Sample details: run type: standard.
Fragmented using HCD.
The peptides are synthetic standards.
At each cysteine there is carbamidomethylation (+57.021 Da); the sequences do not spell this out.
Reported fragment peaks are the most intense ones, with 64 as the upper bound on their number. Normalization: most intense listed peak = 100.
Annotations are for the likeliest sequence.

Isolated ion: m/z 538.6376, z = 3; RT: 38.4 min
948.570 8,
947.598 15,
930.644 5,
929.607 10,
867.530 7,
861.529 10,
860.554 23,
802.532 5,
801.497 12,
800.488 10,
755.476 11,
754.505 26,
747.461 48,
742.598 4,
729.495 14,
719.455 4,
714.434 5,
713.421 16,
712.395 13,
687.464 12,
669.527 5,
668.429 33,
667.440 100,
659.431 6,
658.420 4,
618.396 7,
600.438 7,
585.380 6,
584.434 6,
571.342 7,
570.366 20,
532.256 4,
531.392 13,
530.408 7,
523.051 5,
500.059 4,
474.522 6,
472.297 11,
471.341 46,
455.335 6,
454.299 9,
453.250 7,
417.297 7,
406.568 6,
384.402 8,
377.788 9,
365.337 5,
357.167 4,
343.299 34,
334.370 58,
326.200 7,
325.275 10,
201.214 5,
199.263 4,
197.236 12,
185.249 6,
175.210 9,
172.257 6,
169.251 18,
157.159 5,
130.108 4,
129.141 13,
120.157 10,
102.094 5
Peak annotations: nothing assigned
Putative IDs:
  KAALFSELSPVQPAR 60%
  something unlisted 40%